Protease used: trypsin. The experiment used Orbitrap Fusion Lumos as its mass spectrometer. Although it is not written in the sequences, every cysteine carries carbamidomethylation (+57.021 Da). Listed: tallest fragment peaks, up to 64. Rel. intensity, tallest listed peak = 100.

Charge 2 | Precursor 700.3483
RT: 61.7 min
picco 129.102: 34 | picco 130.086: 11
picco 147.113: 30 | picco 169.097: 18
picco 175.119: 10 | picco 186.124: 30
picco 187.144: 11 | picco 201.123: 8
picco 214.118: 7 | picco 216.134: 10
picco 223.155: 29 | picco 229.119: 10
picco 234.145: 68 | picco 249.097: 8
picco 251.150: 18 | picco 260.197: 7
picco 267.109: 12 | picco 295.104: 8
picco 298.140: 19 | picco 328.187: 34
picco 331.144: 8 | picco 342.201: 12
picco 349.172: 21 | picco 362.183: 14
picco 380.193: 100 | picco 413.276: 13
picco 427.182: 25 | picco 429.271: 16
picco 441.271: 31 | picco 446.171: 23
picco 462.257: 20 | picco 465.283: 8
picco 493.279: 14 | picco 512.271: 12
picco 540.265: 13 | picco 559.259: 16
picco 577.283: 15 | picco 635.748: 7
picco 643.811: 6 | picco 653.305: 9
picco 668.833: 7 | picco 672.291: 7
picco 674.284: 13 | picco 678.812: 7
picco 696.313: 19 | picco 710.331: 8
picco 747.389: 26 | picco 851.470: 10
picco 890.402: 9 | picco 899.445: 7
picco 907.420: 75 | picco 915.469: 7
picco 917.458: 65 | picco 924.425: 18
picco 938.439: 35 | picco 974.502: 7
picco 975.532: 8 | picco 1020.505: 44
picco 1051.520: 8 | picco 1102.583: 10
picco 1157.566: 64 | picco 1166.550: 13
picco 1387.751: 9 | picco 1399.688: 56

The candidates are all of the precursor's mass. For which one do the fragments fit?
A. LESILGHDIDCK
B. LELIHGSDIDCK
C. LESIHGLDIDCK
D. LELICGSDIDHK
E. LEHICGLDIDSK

LEHICGLDIDSK, candidate E. b and y ions matched: 3 for A, 3 for B, 3 for C, 3 for D and 17 for E.

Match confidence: high, 99%
Peak annotations: b3 at 380.193, y8 at 907.420, y2 at 234.145, y10 at 1157.566, precursor at 1399.688, y9 at 1020.505, b8 at 938.439, y1-H2O at 129.102, y1 at 147.113, int HI-CO at 223.155, y7 at 747.389, int CGLD at 446.171, y3 at 349.172, y4 at 462.257, int HI at 251.150, y5 at 577.283, b3-H2O at 362.183, b4 at 493.279, b10 at 1166.550, int LDI at 342.201, int EH at 267.109, y1-NH3 at 130.086, int LD at 229.119, y2-H2O at 216.134, b5 at 653.305, b6 at 710.331, int EH-H2O at 249.097, int ICG at 331.144, a4 at 465.283, int LD-CO at 201.123, b9 at 1051.520, y11^2 at 643.811